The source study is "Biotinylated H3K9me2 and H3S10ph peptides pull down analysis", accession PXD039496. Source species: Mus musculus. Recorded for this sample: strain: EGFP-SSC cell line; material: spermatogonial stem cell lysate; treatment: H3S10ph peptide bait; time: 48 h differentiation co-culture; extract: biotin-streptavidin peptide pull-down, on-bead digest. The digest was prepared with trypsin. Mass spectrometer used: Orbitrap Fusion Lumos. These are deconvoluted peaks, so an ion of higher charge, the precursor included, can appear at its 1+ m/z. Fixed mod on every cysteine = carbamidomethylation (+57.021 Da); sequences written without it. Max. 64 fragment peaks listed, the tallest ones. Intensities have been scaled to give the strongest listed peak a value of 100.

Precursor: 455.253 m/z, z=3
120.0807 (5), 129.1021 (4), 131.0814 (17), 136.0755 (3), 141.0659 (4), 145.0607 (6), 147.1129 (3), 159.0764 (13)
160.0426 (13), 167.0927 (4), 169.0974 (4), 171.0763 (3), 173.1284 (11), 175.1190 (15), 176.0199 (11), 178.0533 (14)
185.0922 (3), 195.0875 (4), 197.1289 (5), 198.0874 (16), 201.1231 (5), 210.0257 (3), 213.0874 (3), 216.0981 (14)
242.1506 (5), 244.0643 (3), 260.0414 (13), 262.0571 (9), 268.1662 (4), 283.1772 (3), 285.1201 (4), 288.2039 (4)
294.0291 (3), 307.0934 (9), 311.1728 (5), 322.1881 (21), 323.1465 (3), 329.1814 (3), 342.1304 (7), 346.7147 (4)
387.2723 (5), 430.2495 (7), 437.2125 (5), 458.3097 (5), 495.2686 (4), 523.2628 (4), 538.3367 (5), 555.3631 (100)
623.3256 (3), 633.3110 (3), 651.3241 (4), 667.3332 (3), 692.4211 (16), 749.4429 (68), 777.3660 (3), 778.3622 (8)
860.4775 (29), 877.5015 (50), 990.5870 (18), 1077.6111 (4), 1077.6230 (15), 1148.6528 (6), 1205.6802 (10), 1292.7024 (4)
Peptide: ASGASLQGHPAVLR
Assignment confidence: 0.99
Other contenders: none
Calculated monoisotopic mass: 1362.7368 Da
Explained intensity: 69%
Cleavages seen: 13 of 13
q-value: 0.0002
Protein's organism: Mus musculus
Order not fixed by the main ion series: none
Ion assignments: y_1 (175.12), y_2 (288.20), y_3 (387.27), y_4 (458.31), y_5 (555.36), y_6 (692.42), y_6++ (346.71), y_7 (749.44), y_8 (877.50), y_9 (990.59), y_10 (1077.61), y_11 (1148.65), y_12 (1205.68), y_13 (1292.70), b_2 (159.08), b_3 (216.10), y_5-NH3 (538.34), y_8-NH3 (860.48), b_2-H2O (141.07), b_3-H2O (198.09), a_2 (131.08), int(SG) (145.06), int(GH-CO) (167.09), int(PA) (169.10), int(SL-CO) (173.13), int(GH) (195.09), int(SL) (201.12), int(LQ) (242.15), int(PAV) (268.17), int(SLQ-H2O) (311.17), int(QGH) (323.15), int(SLQ) (329.18)